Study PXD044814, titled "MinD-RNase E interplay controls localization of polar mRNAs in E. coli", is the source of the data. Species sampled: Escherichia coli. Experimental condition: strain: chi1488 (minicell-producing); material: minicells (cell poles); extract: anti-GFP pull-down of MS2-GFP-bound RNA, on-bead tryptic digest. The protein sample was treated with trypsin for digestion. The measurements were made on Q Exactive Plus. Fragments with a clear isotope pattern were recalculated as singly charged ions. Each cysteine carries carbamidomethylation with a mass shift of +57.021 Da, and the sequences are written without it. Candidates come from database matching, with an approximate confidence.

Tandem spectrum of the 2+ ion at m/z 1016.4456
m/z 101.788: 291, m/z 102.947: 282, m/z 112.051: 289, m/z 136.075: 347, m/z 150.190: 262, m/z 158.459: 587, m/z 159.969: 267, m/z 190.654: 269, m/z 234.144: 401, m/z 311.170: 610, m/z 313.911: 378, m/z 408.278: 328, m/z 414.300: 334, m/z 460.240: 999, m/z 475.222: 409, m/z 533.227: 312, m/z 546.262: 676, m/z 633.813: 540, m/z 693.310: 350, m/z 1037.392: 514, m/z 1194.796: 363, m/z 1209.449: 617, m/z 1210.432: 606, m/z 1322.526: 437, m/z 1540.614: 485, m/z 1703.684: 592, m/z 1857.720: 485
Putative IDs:
1. QTVYAFLGDGEM[+15.9949]DEPESK 90%
Modifications: oxidation on M12; Chemical formula: C87H130N20O34S; Calculated mass: 2030.8779 Da; Mass error: -0.6 ppm; Explained intensity: 54%; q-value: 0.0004; Protein: Pyruvate dehydrogenase E1 component (aceE, P0AFG9); Protein positions: 223-240; Taxon: Escherichia coli
What each peak is:
460.240	y4+
546.262	b5-NH3+
1209.449	y11+
311.170	b3-H2O+
1703.684	y15+
1037.392	y9+
1540.614	y14+
1322.526	y12+
475.222	b4-NH3+
234.144	y2+
693.310	b6-NH3+
136.075	Y immonium